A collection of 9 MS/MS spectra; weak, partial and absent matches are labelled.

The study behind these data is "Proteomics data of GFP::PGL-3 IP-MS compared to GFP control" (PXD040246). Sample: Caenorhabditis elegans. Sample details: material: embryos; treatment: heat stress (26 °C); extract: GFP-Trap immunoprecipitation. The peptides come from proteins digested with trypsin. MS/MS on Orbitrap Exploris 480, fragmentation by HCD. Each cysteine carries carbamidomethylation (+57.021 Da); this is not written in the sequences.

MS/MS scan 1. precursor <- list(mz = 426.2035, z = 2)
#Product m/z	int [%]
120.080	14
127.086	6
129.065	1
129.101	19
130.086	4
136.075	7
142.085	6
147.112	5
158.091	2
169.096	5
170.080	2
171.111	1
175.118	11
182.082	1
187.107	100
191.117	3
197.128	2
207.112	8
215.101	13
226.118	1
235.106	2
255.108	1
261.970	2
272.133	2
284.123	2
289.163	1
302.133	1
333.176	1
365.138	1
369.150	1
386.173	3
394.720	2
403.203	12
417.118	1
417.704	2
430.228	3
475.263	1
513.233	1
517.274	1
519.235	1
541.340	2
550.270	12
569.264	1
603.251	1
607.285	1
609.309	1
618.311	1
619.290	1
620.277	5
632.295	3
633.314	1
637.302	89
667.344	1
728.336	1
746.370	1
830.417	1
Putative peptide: DVSFNNR, probable
Interpreted peaks: 120.080 imm(F) | 158.091 y1-NH3 | 175.118 y1 | 187.107 a2 | 207.112 int SF-CO | 215.101 b2 | 235.106 int SF | 272.133 y2-NH3 | 284.123 b3-H2O | 289.163 y2 | 302.133 b3 | 386.173 y3-NH3 | 403.203 y3 | 550.270 y4 | 619.290 y5-H2O | 620.277 y5-NH3 | 637.302 y5

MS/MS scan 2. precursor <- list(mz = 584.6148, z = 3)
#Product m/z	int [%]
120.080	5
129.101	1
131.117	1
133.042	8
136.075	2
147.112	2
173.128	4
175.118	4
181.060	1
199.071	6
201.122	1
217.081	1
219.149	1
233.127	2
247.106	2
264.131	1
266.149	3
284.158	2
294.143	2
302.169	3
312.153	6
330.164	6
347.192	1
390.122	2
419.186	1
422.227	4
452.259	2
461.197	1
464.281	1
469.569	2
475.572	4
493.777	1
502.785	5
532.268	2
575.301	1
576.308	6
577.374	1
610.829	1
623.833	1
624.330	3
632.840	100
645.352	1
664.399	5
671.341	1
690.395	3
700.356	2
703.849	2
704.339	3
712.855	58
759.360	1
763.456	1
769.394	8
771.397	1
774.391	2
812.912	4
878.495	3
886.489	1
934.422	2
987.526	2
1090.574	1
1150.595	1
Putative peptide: EKGGEVAFCELLEDR, probable
Interpreted peaks: 120.080 imm(F) | 133.042 imm(C(cam)) | 175.118 y1 | 419.186 y3 | 532.268 y4 | 645.352 y5 | 774.391 y6 | 934.422 y7

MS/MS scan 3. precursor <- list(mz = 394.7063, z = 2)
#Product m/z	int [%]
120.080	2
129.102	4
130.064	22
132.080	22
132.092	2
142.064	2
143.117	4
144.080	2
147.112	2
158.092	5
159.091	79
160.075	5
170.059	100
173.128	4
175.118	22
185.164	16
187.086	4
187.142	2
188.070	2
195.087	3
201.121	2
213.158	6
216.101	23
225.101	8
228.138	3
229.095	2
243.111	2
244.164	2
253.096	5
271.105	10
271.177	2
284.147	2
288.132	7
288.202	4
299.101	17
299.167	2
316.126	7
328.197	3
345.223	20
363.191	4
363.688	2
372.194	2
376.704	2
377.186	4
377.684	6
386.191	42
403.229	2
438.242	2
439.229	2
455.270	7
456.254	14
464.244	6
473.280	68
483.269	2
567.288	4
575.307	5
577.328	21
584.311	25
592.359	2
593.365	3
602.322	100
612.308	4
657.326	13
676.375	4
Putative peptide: no peptide assigned

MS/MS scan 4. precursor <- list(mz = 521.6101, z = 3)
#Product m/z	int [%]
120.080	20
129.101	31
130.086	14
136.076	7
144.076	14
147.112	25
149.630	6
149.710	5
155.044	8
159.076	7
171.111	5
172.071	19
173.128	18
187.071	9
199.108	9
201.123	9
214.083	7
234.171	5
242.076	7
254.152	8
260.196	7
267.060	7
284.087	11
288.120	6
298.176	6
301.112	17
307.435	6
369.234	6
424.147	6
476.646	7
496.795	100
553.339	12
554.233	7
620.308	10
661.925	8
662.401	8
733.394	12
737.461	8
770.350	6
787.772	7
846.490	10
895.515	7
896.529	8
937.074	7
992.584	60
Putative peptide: unassigned

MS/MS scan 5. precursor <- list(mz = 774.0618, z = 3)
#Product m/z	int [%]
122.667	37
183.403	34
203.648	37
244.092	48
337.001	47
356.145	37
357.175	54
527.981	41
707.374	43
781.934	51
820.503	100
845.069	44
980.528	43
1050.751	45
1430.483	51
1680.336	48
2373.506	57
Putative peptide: NEICLEPEELLCPQVLVHK, uncertain
Interpreted peaks: 244.092 b2 | 356.145 int EPE | 357.175 b3 | 820.503 y7 | 980.528 y8

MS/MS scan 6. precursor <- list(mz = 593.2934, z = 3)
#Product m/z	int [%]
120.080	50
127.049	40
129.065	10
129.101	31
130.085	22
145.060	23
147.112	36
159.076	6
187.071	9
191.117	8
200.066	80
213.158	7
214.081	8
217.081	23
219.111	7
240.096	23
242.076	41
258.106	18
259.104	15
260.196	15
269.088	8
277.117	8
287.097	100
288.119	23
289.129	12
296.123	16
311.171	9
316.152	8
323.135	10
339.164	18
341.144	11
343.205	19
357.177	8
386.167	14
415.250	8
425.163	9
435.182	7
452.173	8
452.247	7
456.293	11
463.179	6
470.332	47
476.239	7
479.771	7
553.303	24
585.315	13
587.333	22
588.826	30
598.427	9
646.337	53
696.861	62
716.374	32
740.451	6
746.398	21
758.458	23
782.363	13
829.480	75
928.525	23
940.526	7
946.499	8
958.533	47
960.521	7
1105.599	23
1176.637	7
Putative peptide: no reliable match

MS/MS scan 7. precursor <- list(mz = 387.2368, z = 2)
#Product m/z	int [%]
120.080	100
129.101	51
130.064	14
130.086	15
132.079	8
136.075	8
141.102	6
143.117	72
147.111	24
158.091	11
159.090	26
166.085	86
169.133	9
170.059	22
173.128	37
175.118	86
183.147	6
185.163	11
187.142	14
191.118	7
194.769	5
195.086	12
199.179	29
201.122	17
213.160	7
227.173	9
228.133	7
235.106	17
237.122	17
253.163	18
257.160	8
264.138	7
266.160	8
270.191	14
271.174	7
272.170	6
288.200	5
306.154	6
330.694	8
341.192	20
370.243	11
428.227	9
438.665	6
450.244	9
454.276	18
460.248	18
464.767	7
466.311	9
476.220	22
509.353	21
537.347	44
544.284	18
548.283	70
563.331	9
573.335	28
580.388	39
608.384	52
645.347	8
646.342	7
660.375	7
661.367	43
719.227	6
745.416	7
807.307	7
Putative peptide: unidentified

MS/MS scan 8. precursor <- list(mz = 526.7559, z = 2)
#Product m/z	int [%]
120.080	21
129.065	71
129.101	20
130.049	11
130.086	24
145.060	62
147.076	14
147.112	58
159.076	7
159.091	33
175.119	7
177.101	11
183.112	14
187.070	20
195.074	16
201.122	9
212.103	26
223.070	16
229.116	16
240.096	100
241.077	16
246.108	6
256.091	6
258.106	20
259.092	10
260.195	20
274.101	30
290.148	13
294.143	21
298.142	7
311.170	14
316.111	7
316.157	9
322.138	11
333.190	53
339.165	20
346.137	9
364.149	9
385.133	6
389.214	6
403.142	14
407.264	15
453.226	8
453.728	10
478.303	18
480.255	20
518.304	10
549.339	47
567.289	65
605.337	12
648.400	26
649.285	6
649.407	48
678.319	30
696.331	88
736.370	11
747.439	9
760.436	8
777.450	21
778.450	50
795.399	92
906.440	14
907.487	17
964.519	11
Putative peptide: EQVESFWK, secure
Interpreted peaks: 120.080 imm(F) | 129.101 y1-H2O | 130.086 y1-NH3 | 147.112 y1 | 159.091 imm(W) | 201.122 int VE-CO | 229.116 int VE | 240.096 b2-H2O | 241.077 b2-NH3 | 258.106 b2 | 333.190 y2 | 339.165 b3-H2O | 346.137 int ESF-H2O | 364.149 int ESF | 453.226 y7-H2O(2+) | 480.255 y3 | 567.289 y4 | 678.319 y5-H2O | 696.331 y5 | 795.399 y6

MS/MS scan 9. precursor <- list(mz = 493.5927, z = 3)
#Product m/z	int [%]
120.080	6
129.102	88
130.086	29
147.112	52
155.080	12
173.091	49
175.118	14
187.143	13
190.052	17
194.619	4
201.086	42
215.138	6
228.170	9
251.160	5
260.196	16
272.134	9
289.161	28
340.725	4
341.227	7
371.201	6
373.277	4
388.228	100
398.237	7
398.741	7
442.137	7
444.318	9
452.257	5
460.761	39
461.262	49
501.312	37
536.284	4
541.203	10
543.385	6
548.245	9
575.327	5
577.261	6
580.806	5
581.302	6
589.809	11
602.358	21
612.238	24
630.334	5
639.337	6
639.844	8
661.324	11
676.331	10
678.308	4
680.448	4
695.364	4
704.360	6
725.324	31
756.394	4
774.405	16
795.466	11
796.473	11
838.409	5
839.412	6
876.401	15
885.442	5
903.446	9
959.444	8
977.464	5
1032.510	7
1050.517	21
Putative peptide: none found